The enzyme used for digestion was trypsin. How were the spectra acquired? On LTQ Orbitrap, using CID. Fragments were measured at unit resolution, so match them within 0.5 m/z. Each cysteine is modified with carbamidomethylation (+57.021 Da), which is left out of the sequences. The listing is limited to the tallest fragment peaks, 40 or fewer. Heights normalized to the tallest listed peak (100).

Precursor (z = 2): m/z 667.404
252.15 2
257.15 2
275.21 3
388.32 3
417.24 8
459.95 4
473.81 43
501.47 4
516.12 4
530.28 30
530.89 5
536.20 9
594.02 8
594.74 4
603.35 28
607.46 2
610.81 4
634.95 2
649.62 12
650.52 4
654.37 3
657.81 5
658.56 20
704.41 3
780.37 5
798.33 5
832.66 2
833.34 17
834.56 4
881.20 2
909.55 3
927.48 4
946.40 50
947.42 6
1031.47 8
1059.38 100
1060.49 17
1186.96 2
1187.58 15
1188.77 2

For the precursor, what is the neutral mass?
1332.793 Da, i.e. (m/z − 1.00728) × 2.

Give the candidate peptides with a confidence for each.
#1 LHREPAEIIKK (confidence 99%)

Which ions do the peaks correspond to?
1059.38: b9
946.40: b8
473.81: b8^2
530.28: b9^2
658.56: prec-H2O^2
1060.49: b9 M+1
833.34: b7
1187.58: b10
536.20: b4
417.24: b7^2
1031.47: a9
947.42: b8 M+1
780.37: y7-H2O
798.33: y7
610.81: y10^2
501.47: y4
927.48: y8
388.32: y3
275.21: y2
704.41: b6
909.55: y8-H2O
1188.77: b10 M+1
257.15: y2-H2O

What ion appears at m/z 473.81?
m/z 473.81 is identified as b8^2, representing the first 8 residues (LHREPAEI), charge 2+.

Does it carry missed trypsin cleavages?
Number missed: 2, directly after R3 and K10.